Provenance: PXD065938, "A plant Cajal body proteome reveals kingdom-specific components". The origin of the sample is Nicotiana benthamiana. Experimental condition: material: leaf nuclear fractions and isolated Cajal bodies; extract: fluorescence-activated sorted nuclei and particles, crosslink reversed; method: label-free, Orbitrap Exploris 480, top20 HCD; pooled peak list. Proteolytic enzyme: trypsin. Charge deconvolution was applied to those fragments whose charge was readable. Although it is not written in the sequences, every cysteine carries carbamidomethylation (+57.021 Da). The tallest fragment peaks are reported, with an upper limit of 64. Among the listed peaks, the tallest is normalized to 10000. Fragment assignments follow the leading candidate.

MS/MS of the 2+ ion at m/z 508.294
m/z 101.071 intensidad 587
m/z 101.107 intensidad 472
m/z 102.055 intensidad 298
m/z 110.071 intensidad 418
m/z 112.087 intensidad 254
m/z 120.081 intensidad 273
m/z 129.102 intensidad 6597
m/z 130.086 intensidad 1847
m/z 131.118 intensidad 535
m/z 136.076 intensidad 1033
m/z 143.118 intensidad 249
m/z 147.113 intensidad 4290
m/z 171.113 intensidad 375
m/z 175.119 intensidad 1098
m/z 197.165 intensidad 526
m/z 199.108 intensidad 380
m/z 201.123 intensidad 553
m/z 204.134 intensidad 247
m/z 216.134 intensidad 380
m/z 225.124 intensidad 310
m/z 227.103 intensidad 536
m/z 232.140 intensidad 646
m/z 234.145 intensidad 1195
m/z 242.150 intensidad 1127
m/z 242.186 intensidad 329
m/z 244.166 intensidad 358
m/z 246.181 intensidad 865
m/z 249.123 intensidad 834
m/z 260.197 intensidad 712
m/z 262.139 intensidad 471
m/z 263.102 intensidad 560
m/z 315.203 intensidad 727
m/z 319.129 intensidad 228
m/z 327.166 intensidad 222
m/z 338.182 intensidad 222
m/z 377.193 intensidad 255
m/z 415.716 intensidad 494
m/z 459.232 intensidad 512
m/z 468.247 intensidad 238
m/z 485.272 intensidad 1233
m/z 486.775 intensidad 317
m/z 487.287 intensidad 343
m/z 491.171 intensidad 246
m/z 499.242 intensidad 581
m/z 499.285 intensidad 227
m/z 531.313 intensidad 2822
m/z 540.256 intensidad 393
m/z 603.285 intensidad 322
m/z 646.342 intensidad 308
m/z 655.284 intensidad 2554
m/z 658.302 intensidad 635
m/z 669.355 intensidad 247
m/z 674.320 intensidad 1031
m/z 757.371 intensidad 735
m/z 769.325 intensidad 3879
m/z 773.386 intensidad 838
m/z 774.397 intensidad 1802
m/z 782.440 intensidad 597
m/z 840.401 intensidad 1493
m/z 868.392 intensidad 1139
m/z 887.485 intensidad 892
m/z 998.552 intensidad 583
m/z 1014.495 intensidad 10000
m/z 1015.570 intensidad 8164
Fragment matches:
mz,ion
147.113,y1
234.145,y2
531.313,y5
646.342,y6
774.397,y7
887.485,y8
242.186,b2
485.272,b4
669.355,b6
782.440,b7
129.102,y1-H2O
130.086,y1-NH3
216.134,y2-H2O
757.371,y7-NH3
468.247,b4-NH3
101.107,a1
499.285,precursor-H2O²⁺
101.071,immonium Q
Putative IDs:
1. KIQDPSISK, 99%
Calculated monoisotopic mass: 1014.5710 Da | Cleavages seen: 7 of 8 | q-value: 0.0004 | Order taken from the database: P5-S6